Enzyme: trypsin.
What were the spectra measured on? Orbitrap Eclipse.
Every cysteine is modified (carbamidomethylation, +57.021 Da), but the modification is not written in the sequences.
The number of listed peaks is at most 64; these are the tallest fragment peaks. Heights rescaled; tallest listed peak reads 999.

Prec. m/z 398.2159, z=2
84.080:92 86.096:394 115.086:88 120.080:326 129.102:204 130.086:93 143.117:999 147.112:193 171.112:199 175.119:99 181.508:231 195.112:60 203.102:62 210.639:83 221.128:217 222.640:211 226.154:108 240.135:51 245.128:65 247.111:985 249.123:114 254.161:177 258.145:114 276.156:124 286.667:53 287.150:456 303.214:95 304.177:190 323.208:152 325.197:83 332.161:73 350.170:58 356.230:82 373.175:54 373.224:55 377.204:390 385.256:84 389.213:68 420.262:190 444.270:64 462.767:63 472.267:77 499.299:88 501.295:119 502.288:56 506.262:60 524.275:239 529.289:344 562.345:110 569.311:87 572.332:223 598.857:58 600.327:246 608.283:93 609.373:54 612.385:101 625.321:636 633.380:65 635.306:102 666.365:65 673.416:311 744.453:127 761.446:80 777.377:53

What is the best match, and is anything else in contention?
GLTFTEK (prob. 99%)

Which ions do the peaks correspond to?
84.08 Imm-K-NH3; 86.10 Imm-L/I; 120.08 Imm-F; 129.10 y1-H2O; 130.09 y1-NH3; 143.12 a2; 147.11 y1; 171.11 b2; 258.15 y2-H2O; 276.16 y2; 332.16 internal TFT-H2O; 350.17 internal TFT; 377.20 y3; 389.21 p-H2O 2+; 506.26 y4-H2O; 524.28 y4; 608.28 y5-NH3; 625.32 y5

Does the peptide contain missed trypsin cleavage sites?
The peptide contains none.

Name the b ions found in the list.
b2.

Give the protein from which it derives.
Non-selective voltage-gated ion channel VDAC1 (VDAC1, P21796), residues 68 to 74; the same sequence is also encoded elsewhere (other genes: 1).